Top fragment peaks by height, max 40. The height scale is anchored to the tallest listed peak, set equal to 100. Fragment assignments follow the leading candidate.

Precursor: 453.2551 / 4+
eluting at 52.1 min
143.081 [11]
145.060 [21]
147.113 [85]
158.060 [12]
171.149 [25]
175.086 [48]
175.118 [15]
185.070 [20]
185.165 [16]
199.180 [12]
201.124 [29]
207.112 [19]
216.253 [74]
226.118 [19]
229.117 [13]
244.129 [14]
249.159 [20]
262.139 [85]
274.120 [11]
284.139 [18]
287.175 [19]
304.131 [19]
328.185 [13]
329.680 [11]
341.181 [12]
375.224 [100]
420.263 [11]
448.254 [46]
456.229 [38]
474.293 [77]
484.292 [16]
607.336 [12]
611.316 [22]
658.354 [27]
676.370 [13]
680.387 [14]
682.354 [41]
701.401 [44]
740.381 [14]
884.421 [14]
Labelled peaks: 147.113 y1 | 701.401 y6 | 456.229 b4 | 201.124 y4-NH3^2 | 740.381 b13^2
Proposed peptide: GRQNISPDKIPWSALK (very likely, 90%)
Chemical formula: C81H132N24O23; Precursor error: +0.9 ppm; Explained intensity: 19%; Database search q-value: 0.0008; From protein: Cytoplasmic dynein 1 heavy chain 1 (DYNC1H1, E1BDX8); Location: 4254-4269; Taxon: Bos taurus; Precursor neutral mass: 1808.991 Da; Order not shown by the fragments: G1-N4, I5-I10, P11-S13, A14-L15

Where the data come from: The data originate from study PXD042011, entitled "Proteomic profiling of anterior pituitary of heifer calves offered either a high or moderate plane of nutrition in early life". Species: Bos taurus. The sample: material: anterior pituitary; time: 21 weeks of age. The proteins underwent trypsin digestion. The instrument was Q Exactive HF, and the fragmentation method was HCD.